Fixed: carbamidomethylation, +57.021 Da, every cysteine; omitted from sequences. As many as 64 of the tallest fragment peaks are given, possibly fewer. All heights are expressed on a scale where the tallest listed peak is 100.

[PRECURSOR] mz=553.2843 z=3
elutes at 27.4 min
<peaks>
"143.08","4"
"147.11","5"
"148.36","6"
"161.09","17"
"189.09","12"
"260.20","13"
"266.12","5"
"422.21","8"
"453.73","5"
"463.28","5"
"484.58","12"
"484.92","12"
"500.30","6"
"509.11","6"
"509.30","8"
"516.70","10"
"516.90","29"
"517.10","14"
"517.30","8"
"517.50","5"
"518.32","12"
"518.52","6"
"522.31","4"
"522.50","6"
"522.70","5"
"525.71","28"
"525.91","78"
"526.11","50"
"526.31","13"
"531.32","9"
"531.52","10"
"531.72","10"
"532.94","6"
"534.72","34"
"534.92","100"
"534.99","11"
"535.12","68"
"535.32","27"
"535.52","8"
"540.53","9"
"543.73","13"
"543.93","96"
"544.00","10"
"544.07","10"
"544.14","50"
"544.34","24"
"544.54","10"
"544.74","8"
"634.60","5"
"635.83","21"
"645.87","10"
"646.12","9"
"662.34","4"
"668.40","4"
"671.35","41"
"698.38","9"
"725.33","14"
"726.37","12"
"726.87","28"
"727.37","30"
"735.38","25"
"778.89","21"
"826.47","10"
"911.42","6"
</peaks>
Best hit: TSQASEEVKTHAEIK, 0.99
Molecular formula: C69H116N20O27
Intensity explained: 22%
Order taken from the database: S5-E7, T10-E13
Fragment assignments:
147.11,y1
260.20,y2
698.38,y6
826.47,y7
463.28,y8^2
635.83,y11^2
671.35,y12^2
735.38,y13^2
778.89,y14^2
189.09,b2
662.34,y12-18^2
726.37,y13-18^2
726.87,y13-17^2
161.09,a2
727.37,y13-17^2 13C

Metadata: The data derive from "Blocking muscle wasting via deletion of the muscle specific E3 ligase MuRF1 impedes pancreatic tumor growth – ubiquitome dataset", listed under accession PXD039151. organism=Mus musculus. The sample: material: tibialis anterior muscle (pooled); extract: diGly (K-ε-GG) ubiquitin remnant peptide enrichment. Protease for the digest: trypsin. Which instrument and fragmentation? Orbitrap Fusion Lumos and HCD.